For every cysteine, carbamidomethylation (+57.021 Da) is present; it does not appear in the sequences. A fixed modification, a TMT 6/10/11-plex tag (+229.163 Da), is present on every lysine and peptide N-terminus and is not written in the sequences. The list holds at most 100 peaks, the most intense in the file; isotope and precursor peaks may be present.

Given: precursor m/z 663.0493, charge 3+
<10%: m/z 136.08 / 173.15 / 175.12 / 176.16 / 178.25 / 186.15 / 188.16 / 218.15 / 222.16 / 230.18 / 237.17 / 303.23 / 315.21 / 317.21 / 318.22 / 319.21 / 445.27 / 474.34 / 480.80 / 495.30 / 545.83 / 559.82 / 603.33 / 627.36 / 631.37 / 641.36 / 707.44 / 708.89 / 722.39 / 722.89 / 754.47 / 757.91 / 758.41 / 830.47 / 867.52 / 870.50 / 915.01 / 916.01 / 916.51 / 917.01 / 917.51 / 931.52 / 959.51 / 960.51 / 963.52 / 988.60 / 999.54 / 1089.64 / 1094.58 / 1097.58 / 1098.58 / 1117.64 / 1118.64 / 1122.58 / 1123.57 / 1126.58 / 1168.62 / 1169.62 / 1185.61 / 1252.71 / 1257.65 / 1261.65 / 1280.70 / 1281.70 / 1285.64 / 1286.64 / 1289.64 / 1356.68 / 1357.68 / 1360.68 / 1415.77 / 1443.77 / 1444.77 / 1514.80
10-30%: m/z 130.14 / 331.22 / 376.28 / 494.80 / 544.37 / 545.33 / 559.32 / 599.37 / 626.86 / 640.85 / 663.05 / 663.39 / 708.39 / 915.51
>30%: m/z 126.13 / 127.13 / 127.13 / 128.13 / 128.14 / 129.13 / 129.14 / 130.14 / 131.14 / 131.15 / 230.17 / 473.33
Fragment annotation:
ion	m/z
reporter	131.15
reporter	126.13
y2	473.33
cleaved tag	230.17
reporter	129.14
reporter	129.13
reporter	127.13
reporter	128.14
reporter	128.13
reporter	127.13
reporter	130.14
reporter	131.14
reporter	130.14
y1	376.28
b6++	559.32
b7++	640.85
y3	544.37
b1	331.22
precursor+++	663.05
b5++	494.80
Y immonium	136.08
b8++	722.39
b6++ isotope	559.82
b6	1117.64
b7++ isotope	641.36
a1	303.23
y2 isotope	474.34
y4	707.44
b8++ isotope	722.89
b7	1280.70
b8	1443.77
a7	1252.71
a8	1415.77
y5	870.50
b5	988.60
b9++	757.91
b2	445.27
a6	1089.64
b8 isotope	1444.77
y8	1185.61
b9	1514.80
b5++ isotope	495.30
y2++	237.17
b7 isotope	1281.70
b6 isotope	1118.64
b9++ isotope	758.41
y6	999.54
Top hit: TNKGEEYYAPK (0.99)
Modifications: only the fixed ones | Molecular formula: C82[13C]12H146N17[15N]3O26 | Calculated monoisotopic mass: 1986.1031 Da | Error: +11.6 ppm | Intensity explained: 73% | Bonds covered: 9 of 10 | Protein: FAD-dependent protein C-terminal domain-containing protein (Dhaf_1155, B8G0Z9) | Species: Desulfitobacterium hafniense | Measured neutral mass: 1986.126 Da | Residues whose order the peaks leave open: G4-E5

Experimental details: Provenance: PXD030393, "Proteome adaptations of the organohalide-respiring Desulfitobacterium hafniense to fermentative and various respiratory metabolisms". The sample was obtained from Desulfitobacterium hafniense DCB-2. Proteins were proteolysed with trypsin. The spectra come from Orbitrap Fusion Lumos, and fragmentation was by HCD.